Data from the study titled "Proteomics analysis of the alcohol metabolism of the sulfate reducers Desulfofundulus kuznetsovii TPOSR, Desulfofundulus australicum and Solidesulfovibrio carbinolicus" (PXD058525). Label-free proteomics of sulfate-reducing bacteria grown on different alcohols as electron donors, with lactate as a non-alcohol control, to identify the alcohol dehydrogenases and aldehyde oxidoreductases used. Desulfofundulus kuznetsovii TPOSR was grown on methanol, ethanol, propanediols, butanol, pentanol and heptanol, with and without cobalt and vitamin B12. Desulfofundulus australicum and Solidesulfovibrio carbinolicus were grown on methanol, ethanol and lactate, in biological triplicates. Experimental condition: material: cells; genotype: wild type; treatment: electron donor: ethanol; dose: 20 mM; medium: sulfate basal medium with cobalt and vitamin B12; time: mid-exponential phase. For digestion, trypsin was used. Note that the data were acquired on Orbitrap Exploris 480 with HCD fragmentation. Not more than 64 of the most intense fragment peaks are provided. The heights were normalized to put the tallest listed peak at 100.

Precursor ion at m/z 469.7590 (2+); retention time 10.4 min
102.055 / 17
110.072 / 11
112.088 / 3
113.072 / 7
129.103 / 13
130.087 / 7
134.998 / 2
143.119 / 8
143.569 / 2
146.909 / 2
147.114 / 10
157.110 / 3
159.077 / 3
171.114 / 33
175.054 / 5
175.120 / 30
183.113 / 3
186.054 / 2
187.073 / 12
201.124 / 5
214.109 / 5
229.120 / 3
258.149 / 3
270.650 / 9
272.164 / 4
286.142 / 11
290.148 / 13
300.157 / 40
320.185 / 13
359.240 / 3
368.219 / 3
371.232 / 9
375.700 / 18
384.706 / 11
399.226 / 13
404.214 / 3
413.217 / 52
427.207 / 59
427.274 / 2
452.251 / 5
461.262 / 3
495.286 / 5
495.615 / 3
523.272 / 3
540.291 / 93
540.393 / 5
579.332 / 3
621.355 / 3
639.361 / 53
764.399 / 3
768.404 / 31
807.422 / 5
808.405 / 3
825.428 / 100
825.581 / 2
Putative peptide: LGEVLHDR
Probability correct: 99%
Modified residues: none
Chemical formula: C40H67N13O13
Calculated monoisotopic mass: 937.4981 Da
Intensity explained: 87%
Bonds covered: 7 of 7
Measured neutral mass: 937.503 Da
Residues whose order the peaks leave open: none
What each peak is:
102.055 / 17 (E immonium)
110.072 / 11 (H immonium)
112.088 / 3 (R-NH3 immonium)
113.072 / 7 (?)
129.103 / 13 (?)
130.087 / 7 (?)
134.998 / 2 (?)
143.119 / 8 (a2)
143.569 / 2 (?)
146.909 / 2 (?)
147.114 / 10 (?)
157.110 / 3 (y1-H2O)
159.077 / 3 (internal GE-CO)
171.114 / 33 (b2)
175.054 / 5 (?)
175.120 / 30 (y1)
183.113 / 3 (?)
186.054 / 2 (?)
187.073 / 12 (internal GE)
201.124 / 5 (internal EV-CO)
214.109 / 5 (?)
229.120 / 3 (internal EV)
258.149 / 3 (?)
270.650 / 9 (y4^2)
272.164 / 4 (a3)
286.142 / 11 (internal GEV)
290.148 / 13 (y2)
300.157 / 40 (b3)
320.185 / 13 (y5^2)
359.240 / 3 (?)
368.219 / 3 (?)
371.232 / 9 (a4)
375.700 / 18 (y6-H2O^2)
384.706 / 11 (y6^2)
399.226 / 13 (b4)
404.214 / 3 (y7-H2O^2)
413.217 / 52 (y7^2)
427.207 / 59 (y3)
427.274 / 2 (?)
452.251 / 5 (?)
461.262 / 3 (?)
495.286 / 5 (?)
495.615 / 3 (?)
523.272 / 3 (?)
540.291 / 93 (y4)
540.393 / 5 (?)
579.332 / 3 (?)
621.355 / 3 (y5-H2O)
639.361 / 53 (y5)
764.399 / 3 (b7)
768.404 / 31 (y6)
807.422 / 5 (y7-H2O)
808.405 / 3 (y7-NH3)
825.428 / 100 (y7)
825.581 / 2 (?)